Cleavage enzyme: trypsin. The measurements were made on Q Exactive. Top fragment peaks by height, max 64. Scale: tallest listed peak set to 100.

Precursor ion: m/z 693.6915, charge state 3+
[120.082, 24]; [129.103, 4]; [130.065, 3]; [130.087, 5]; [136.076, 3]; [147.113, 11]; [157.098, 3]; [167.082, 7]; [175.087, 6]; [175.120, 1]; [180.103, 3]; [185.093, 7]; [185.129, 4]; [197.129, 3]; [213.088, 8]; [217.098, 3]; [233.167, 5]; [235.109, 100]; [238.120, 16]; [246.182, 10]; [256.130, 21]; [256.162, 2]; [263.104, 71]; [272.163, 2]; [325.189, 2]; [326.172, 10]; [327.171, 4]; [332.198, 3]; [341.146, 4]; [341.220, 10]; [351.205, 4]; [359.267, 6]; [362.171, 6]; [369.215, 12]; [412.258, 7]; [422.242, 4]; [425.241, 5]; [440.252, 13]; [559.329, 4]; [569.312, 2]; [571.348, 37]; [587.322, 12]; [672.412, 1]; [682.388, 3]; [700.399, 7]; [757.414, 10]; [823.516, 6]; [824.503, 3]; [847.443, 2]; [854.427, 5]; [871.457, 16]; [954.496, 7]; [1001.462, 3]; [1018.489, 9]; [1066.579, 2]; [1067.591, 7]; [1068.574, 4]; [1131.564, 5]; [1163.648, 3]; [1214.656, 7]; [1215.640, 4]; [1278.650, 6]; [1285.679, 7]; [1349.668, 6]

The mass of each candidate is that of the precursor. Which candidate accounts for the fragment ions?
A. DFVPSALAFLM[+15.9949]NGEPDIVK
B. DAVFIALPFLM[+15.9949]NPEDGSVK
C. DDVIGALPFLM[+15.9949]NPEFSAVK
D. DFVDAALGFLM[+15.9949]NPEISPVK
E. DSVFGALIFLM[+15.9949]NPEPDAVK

The answer is A.

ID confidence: 0.99
Labelled peaks: 147.113 [y1 +K], 246.182 [y2 +V], 359.267 [y3 +I], 571.348 [y5 +PD], 700.399 [y6 +E], 757.414 [y7 +G], 871.457 [y8 +N], 1018.489 [y9 +M[+15.9949]], 1131.564 [y10 +L], 1278.650 [y11 +F], 1349.668 [y12 +A], 263.104 [b2 +DF], 362.171 [b3 +V], 129.103 [y1-H2O], 130.087 [y1-NH3], 682.388 [y6-H2O], 854.427 [y8-NH3], 954.496 [y9-CH4SO], 1001.462 [y9-NH3], 1285.679 [y12-CH4SO], 235.109 [a2], 157.098 [int(PS-CO)], 167.082 [int(PS-H2O)], 185.093 [int(PS)], 185.129 [int(AL)], 197.129 [int(VP)], 213.088 [int(PD)], 238.120 [int(PSA-H2O)], 256.130 [int(PSA)], 272.163 [int(SAL)], 326.172 [int(PDI)], 332.198 [int(LAF)], 369.215 [int(PSAL)], 425.241 [int(PDIV)], 440.252 [int(PSALA)], 587.322 [int(PSALAF)], 120.082 [Imm-F]